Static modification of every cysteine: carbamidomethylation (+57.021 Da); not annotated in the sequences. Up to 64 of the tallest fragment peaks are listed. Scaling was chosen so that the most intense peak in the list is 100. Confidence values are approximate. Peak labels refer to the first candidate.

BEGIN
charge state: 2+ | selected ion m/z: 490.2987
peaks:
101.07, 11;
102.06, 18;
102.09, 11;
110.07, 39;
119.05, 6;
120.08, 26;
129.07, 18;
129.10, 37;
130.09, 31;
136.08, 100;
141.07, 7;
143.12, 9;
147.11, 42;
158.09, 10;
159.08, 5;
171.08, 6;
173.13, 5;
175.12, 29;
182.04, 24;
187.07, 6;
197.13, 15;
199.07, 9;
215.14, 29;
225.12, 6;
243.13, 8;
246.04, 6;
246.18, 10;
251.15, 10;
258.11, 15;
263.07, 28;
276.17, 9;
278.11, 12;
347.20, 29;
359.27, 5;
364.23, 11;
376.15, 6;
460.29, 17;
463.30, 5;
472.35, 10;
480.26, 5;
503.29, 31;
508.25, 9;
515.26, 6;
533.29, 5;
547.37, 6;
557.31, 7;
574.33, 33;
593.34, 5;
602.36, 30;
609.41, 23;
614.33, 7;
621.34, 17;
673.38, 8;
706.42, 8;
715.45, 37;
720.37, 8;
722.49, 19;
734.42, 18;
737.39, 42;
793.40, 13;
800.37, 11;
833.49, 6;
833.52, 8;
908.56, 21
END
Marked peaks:
m/z 101.07: a2
m/z 102.06: immonium E
m/z 110.07: immonium H
m/z 129.07: b2
m/z 129.10: y1-H2O
m/z 130.09: y1-NH3
m/z 147.11: y1
m/z 246.18: y2
m/z 258.11: b3
m/z 359.27: y3
m/z 364.23: internal LHL
m/z 463.30: internal HLLV
m/z 472.35: y4
m/z 480.26: a5
m/z 508.25: b5
m/z 593.34: a6
m/z 609.41: y5
m/z 621.34: b6
m/z 706.42: a7
m/z 722.49: y6
m/z 734.42: b7
m/z 833.49: b8
m/z 833.52: y7-H2O
m/z 908.56: y8
Peptide matches:
1. AGELHLLVK [99%]
Modifications: none
Formula: C45H78N12O12
Mass error: -3.4 ppm
Intensity explained: 37%
Measured neutral mass: 978.583 Da
Order not shown by the fragments: none

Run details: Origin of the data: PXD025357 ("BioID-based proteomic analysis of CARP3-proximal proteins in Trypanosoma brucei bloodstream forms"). The material is from Trypanosoma brucei. Recorded for this sample: material: cells; time: bloodstream form. Digestion enzyme: trypsin. Instrument | Q Exactive. Fragment m/z values are singly charged equivalents where a charge could be assigned, and as recorded otherwise.